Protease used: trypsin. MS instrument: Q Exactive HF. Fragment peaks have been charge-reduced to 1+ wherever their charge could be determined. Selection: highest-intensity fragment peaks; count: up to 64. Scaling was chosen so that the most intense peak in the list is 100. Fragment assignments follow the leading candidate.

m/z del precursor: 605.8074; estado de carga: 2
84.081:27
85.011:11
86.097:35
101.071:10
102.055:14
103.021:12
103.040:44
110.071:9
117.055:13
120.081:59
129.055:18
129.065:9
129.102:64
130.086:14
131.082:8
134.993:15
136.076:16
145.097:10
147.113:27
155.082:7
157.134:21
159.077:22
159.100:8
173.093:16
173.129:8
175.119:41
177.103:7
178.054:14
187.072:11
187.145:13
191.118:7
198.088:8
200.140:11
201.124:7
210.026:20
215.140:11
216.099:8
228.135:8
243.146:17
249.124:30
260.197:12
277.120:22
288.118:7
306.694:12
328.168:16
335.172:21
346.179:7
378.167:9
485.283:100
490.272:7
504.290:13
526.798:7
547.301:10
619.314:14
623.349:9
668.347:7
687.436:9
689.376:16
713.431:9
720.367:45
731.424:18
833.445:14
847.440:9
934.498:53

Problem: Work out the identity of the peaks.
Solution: 175.119 y1 +R; 504.290 y4 +SNK; 619.314 y5 +D; 720.367 y6 +T; 833.445 y7 +L; 934.498 y8 +T; 277.120 b2 +FE; 378.167 b3 +T; 249.124 a2; 84.081 Imm-K-NH3; 86.097 Imm-L/I; 102.055 Imm-E; 120.081 Imm-F

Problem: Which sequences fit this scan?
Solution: FETLTDSNKR
Confidence: 99%

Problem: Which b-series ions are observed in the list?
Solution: b2 and b3.